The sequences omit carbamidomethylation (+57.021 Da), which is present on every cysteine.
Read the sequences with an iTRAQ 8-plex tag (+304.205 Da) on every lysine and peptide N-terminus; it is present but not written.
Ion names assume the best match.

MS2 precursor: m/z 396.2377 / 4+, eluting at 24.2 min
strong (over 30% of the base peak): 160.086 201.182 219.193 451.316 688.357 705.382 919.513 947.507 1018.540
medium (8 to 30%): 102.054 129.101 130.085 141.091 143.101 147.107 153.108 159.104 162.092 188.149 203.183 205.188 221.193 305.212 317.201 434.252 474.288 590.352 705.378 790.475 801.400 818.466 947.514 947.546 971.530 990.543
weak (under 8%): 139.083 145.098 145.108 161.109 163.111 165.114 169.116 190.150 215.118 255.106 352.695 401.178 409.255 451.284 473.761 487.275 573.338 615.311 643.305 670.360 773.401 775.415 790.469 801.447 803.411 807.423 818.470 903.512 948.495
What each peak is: 451.316 [y1 +K], 434.252 [b1 +E], 590.352 [b2 +R], 705.382 [b3 +D], 818.466 [b4 +I], 947.507 [b5 +E], 1018.540 [b6 +A], 688.357 [b3-NH3], 790.469 [a4], 919.513 [a5], 990.543 [a6], 102.054 [Imm-E], 305.212 [tag ion]
Ranking:
1. ERDIEALK	0.99
Calculated monoisotopic mass: 1580.9347 Da | Precursor error: -8.2 ppm | Matched intensity: 46% | Organism: Mus musculus | Observed mass: 1580.922 Da | Residues whose order the peaks leave open: none

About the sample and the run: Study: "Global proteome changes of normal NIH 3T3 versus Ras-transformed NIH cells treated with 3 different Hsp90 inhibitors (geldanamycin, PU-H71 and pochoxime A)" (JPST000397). The sample derives from Mus musculus. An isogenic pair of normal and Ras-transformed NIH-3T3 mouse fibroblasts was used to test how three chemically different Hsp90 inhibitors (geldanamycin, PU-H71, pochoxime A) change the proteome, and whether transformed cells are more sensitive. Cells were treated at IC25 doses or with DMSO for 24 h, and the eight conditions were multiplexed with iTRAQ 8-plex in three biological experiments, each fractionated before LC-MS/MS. Conditions of this sample: material: cultured fibroblast cells; time: 24 h treatment; medium: DMEM with 10% fetal bovine serum; mixed in run: normal NIH-3T3 and Ras-transformed NIH-3T3 cells treated with vehicle (DMSO), geldanamycin, PU-H71 or pochoxime A. The protease here was trypsin. The mass spectrometer used for acquisition was TripleTOF 5600.